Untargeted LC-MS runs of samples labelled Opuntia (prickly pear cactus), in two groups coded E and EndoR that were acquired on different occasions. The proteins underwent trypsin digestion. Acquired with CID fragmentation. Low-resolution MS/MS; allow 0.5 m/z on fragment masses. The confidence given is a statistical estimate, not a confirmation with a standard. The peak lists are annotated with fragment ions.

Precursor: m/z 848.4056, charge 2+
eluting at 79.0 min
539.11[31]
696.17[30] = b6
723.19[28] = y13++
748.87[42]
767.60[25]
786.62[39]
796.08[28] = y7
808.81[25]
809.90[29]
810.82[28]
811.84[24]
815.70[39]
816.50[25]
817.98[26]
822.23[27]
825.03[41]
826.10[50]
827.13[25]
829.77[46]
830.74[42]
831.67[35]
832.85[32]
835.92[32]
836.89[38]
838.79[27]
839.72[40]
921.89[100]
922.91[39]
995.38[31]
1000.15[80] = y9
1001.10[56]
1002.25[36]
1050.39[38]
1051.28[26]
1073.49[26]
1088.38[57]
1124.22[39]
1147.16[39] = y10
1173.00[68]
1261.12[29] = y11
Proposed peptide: YSLANFFGTFDASQK
Reliability: high, 90%
Precursor mass error: +1.5 ppm | Explained intensity: 15% | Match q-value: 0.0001 | Measured neutral mass: 1694.797 Da